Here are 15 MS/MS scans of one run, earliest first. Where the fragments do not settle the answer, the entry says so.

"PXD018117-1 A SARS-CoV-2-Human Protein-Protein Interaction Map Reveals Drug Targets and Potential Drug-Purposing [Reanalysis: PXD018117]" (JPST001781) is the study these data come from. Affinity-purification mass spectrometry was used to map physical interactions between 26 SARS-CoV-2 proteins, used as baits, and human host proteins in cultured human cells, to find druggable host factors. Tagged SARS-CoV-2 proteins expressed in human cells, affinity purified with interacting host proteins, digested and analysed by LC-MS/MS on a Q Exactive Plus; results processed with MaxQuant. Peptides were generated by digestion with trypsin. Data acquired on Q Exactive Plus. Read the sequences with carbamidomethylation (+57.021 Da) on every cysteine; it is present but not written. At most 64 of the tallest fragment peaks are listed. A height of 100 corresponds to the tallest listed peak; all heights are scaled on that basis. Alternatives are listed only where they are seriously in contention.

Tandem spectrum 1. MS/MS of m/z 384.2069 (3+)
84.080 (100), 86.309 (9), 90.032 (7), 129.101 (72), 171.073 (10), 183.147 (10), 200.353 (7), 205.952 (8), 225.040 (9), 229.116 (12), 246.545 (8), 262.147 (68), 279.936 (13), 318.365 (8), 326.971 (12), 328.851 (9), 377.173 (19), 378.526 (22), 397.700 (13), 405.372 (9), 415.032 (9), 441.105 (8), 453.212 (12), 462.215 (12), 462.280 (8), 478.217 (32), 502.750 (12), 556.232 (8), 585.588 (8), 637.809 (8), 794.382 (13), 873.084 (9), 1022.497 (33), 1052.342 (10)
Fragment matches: 84.080 is immonium K-NH3 | 262.147 is y2+ | 377.173 is y3+ | 378.526 is parent-NH3+++ | 397.700 is y7++ | 453.212 is y8-H2O++ | 462.215 is y8++ | 478.217 is y4+ | 502.750 is y9-H2O++ | 794.382 is y7+ | 1022.497 is y9+
Top hit: KVESTKTDSR
Confidence: good

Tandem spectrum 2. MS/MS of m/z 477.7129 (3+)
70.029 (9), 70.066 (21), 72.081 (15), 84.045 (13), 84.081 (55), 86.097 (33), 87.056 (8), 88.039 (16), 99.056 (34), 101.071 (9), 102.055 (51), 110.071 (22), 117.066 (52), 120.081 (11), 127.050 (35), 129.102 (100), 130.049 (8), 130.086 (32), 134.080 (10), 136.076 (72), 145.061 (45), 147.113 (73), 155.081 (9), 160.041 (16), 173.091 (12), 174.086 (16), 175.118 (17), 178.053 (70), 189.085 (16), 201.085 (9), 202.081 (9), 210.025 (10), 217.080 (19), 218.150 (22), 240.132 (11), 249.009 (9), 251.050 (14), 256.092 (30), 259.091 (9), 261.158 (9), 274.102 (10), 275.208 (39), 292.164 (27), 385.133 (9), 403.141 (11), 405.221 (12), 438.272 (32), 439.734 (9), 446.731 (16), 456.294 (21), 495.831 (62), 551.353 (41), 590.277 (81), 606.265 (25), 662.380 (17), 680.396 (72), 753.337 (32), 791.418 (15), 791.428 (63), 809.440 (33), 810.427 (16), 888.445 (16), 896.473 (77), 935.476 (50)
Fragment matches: none made
Top hit: no confident match

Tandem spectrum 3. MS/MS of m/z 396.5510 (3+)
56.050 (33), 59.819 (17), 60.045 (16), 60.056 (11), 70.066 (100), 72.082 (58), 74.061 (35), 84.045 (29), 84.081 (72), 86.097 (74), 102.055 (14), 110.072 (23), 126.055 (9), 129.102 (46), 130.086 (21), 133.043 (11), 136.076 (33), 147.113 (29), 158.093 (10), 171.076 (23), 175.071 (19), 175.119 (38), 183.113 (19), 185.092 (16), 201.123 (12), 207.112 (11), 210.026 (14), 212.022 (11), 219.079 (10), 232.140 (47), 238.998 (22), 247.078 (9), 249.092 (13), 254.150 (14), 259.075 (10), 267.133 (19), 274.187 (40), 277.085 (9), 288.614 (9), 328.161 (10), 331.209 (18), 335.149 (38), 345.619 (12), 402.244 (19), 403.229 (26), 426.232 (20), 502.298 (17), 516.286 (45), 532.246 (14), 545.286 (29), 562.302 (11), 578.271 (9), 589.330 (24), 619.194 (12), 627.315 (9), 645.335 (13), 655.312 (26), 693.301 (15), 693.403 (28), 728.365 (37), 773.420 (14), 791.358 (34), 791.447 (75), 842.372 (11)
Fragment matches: none made
Top hit: none found

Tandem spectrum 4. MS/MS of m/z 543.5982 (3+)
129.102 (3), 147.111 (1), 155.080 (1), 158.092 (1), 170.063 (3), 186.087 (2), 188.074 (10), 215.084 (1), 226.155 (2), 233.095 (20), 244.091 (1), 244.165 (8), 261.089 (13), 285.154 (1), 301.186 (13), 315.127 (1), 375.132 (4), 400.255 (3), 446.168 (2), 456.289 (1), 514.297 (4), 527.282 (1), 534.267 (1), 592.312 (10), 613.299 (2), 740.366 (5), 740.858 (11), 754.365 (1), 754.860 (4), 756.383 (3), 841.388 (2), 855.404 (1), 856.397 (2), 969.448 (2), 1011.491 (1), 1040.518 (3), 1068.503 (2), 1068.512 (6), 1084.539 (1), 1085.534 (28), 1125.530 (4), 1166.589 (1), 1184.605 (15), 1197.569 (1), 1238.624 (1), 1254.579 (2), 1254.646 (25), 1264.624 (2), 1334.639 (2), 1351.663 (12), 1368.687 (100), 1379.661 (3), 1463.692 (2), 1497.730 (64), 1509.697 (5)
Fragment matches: 129.102 is y1-H2O+ | 147.111 is y1+ | 155.080 is internal GP | 158.092 is internal NA-CO | 186.087 is internal NA | 226.155 is y2-H2O+ | 233.095 is a2+ | 244.091 is internal EN | 244.165 is y2+ | 261.089 is b2+ | 285.154 is internal NAV | 301.186 is y3+ | 315.127 is internal ENA | 375.132 is b3+ | 400.255 is y4+ | 446.168 is b4+ | 514.297 is y5+ | 534.267 is y10-NH3++ | 592.312 is y11++ | 740.366 is y14-H2O++ | 740.858 is y14-NH3++ | 1084.539 is y10+ | 1166.589 is y11-NH3+ | 1254.646 is y12+ | 1351.663 is y13-NH3+ | 1368.687 is y13+ | 1497.730 is y14+
Top hit: MENAVGRDQNNVGPK
Confidence: firm

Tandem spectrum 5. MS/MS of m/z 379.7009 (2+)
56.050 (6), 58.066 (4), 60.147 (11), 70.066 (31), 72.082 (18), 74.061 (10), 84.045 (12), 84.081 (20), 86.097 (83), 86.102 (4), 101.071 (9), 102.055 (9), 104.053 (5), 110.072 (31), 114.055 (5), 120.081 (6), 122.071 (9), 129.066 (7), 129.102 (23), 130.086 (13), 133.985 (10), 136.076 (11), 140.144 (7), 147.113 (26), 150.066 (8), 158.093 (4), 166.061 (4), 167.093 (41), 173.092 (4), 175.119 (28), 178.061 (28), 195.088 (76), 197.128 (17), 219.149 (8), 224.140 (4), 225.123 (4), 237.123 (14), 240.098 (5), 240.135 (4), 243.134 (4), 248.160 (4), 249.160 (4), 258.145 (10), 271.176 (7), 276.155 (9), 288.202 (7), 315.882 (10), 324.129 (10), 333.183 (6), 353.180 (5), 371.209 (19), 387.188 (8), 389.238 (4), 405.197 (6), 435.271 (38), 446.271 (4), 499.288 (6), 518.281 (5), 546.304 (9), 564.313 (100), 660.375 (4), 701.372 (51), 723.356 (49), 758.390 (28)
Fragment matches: none made
Top hit: not identified

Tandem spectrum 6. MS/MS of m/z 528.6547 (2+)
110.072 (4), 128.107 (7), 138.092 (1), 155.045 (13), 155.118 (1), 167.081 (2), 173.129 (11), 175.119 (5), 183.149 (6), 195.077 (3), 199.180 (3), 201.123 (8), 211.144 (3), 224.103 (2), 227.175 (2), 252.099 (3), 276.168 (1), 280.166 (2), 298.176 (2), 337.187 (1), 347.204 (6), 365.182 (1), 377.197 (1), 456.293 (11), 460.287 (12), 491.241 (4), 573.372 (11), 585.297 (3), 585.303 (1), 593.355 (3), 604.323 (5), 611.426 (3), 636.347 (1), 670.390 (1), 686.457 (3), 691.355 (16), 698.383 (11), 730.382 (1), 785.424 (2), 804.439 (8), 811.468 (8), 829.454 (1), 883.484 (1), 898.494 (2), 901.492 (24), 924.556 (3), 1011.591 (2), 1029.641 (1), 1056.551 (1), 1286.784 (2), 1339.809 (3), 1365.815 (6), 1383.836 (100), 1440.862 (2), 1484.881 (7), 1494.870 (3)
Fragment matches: none made
Top hit: none found

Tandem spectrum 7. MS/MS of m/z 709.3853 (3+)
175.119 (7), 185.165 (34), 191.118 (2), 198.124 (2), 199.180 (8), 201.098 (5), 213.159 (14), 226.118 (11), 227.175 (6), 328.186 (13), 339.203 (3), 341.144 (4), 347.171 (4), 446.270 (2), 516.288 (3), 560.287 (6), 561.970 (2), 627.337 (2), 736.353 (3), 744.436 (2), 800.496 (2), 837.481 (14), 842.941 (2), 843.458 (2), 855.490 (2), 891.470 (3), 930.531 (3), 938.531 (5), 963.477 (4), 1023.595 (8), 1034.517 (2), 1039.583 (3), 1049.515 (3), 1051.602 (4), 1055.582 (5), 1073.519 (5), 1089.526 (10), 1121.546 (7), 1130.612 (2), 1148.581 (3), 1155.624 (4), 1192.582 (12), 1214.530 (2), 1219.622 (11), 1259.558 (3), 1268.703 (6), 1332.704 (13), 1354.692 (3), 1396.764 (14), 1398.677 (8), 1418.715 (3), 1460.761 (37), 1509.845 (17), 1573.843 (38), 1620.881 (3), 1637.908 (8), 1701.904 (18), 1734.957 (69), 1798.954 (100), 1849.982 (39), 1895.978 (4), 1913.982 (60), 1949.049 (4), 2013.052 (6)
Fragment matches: 175.119 is y1+ | 185.165 is a2+ | 198.124 is internal PQ-CO | 213.159 is b2+ | 226.118 is internal PQ | 328.186 is b3+ | 339.203 is internal PQI | 341.144 is internal DPQ | 516.288 is y5+ | 842.941 is y15-NH3++ | 891.470 is y16-NH3++ | 1049.515 is y9+ | 1148.581 is y10+ | 1155.624 is y11-CH4SO+ | 1219.622 is y11+ | 1268.703 is y12-CH4SO+ | 1332.704 is y12+ | 1396.764 is y13-CH4SO+ | 1460.761 is y13+ | 1509.845 is y14-CH4SO+ | 1573.843 is y14+ | 1637.908 is y15-CH4SO+ | 1701.904 is y15+ | 1734.957 is y16-CH4SO+ | 1798.954 is y16+ | 1849.982 is y17-CH4SO+ | 1895.978 is y17-H2O+ | 1913.982 is y17+ | 1949.049 is y18-CH4SO+ | 2013.052 is y18+
Top hit: LVDPQIQLAVTRM[Oxidation]ENAVGR
Confidence: firm

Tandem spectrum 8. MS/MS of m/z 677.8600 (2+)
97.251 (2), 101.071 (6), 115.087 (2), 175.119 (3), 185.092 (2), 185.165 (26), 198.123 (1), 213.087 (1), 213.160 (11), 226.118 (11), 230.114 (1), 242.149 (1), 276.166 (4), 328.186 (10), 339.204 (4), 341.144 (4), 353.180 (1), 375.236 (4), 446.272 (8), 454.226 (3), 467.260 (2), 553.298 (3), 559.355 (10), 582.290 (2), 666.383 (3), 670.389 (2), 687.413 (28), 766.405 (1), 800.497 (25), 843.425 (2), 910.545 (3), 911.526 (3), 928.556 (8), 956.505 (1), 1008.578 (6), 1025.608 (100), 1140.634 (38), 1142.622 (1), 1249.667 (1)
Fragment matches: none made
Top hit: unidentified

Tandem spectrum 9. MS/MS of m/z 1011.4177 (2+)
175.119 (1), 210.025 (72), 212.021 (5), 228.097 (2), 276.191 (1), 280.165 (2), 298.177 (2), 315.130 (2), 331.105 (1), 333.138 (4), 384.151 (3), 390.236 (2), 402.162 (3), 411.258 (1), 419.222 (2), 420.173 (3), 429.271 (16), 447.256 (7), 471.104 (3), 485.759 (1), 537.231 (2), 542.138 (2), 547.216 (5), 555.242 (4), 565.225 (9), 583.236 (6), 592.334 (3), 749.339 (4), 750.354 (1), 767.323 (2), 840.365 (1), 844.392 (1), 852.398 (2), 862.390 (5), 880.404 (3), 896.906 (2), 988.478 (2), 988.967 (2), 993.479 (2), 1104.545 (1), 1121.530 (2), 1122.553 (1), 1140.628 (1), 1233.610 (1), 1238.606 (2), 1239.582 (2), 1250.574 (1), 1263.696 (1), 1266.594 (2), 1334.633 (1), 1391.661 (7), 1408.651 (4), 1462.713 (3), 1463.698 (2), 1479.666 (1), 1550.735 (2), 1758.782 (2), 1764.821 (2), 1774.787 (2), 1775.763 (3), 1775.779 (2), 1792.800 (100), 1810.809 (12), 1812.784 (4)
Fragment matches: none made
Top hit: no reliable match

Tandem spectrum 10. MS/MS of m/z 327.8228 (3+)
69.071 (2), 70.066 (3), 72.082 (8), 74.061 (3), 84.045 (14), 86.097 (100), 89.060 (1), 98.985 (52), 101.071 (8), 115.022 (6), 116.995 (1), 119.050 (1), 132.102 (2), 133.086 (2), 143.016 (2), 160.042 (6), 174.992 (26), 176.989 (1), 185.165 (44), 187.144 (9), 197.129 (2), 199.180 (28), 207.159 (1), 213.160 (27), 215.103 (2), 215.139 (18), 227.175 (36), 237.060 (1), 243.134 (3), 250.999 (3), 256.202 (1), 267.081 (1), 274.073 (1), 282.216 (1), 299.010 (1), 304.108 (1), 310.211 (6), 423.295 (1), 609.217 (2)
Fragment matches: none made
Top hit: no reliable match

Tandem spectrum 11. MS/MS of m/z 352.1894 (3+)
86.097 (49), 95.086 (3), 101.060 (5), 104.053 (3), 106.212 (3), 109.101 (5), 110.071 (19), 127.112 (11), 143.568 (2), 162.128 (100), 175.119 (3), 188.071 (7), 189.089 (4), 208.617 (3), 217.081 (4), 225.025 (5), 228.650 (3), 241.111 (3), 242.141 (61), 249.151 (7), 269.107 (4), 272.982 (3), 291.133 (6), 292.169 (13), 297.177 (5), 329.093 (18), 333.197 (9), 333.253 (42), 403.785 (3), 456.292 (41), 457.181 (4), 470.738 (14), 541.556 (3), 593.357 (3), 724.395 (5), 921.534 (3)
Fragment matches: none made
Top hit: no peptide assigned

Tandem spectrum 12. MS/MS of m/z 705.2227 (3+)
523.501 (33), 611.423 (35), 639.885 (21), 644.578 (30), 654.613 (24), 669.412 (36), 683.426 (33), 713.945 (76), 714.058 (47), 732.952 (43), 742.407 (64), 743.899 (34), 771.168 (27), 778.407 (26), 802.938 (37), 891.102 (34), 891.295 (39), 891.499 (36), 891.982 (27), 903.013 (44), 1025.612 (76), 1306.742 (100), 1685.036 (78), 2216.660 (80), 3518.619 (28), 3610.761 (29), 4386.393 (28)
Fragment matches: none made
Top hit: unidentified

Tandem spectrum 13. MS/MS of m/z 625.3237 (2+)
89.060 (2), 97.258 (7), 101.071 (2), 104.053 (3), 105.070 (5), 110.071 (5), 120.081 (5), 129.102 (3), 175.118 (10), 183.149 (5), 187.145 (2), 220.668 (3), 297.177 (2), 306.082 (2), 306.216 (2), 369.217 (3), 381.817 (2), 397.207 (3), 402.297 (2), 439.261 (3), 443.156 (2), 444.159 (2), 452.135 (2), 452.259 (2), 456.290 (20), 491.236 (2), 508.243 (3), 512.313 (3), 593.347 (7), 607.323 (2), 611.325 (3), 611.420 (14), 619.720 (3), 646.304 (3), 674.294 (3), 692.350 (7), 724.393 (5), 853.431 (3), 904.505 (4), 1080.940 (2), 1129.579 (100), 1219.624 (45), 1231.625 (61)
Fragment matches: none made
Top hit: no confident match

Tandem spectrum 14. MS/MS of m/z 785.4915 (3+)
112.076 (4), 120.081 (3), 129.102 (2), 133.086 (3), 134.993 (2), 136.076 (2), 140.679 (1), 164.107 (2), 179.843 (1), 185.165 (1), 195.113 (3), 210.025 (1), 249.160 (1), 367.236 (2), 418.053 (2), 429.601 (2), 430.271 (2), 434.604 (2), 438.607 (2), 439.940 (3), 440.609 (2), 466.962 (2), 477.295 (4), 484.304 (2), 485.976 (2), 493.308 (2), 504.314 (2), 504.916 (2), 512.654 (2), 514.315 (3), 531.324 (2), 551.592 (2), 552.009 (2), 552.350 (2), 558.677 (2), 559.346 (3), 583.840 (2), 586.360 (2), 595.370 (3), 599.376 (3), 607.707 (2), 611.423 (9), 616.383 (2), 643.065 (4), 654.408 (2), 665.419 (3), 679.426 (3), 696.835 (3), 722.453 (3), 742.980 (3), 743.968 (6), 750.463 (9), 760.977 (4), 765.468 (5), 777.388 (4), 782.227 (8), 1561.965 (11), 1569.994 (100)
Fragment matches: none made
Top hit: unidentified

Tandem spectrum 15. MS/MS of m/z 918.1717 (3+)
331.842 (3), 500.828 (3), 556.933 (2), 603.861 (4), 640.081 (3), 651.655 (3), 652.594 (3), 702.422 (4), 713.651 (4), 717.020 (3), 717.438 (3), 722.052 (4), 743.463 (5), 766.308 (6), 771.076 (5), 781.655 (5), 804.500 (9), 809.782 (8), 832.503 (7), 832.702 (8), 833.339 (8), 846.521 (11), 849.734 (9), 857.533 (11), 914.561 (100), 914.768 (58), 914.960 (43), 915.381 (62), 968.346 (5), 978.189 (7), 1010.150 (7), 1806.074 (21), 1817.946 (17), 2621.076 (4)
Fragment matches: none made
Top hit: unknown